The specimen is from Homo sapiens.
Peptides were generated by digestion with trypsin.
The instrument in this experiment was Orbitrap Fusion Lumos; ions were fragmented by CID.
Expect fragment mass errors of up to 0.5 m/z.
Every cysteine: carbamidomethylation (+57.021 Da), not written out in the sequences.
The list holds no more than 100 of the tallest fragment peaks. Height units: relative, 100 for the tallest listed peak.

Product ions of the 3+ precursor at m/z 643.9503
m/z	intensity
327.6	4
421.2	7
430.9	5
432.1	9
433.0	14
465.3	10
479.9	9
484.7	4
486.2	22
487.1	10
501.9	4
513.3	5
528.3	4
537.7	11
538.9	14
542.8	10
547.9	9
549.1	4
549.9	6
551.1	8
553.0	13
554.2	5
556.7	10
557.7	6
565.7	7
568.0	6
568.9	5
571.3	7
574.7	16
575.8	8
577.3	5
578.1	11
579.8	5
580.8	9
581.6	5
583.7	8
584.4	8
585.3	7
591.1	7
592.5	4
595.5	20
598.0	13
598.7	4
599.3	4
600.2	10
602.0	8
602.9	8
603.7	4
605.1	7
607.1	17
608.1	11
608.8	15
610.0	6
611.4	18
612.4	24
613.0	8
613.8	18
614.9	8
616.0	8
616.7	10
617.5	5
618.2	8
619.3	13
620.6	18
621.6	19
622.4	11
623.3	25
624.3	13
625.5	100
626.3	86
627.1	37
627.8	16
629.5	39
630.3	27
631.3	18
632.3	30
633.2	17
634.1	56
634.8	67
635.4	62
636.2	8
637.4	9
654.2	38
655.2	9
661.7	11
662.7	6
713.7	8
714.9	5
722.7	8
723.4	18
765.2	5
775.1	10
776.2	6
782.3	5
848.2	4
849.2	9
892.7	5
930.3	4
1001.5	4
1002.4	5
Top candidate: AYSGHDGSPEM[+15.9949]QPAPQNK 99%
Formula: C80H120N24O30S
Precursor mass error: -1.7 ppm
Explained intensity: 8%
Backbone bonds with an ion: 5 of 17
Protein match: NMDA receptor synaptonuclear signaling and neuronal migration factor (NSMF, Q6X4W1)
Position in protein: 51-68
Cleavage: one end was not made by the enzyme
Residues the ladder does not order: A1-S8, P9-E10, P13-A14, P15-K18
Fragment ions: y4 (486.2), b11^2+ (574.7), y6-NH3 (637.4), y6 (654.2), y6 13C (655.2), b8 (775.1), y7 (782.3), b10 (1001.5)